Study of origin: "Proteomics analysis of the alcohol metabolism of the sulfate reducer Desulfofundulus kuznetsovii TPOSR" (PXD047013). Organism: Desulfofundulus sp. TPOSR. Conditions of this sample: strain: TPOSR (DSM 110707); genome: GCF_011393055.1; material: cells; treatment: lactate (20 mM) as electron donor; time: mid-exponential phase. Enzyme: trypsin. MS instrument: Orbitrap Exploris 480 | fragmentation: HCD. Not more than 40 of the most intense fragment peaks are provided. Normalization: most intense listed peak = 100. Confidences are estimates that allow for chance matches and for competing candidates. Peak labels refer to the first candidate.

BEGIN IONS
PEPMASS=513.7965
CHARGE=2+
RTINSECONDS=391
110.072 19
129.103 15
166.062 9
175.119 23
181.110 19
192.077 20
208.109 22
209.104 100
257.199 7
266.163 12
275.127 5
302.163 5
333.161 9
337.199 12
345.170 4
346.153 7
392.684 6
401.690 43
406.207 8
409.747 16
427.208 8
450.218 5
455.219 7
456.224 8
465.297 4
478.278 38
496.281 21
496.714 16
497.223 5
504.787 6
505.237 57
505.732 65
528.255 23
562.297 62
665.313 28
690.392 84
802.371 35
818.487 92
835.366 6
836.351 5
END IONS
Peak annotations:
209.104,b2
818.487,y8
690.392,y7
562.297,y6
478.278,y9++
175.119,y1
181.110,a2
110.072,imm H
409.747,y8++
337.199,b3
266.163,HK internal
406.207,y4
257.199,KK internal
504.787,prec-H2O++
465.297,b4
Top candidate: AHKKGVGSSR
Confidence: confident
Modifications: none; Calculated monoisotopic mass: 1025.5730 Da; Share of listed intensity explained: 54%; Bonds covered: 6 of 9; Order not shown by the fragments: G5-V6, G7-S9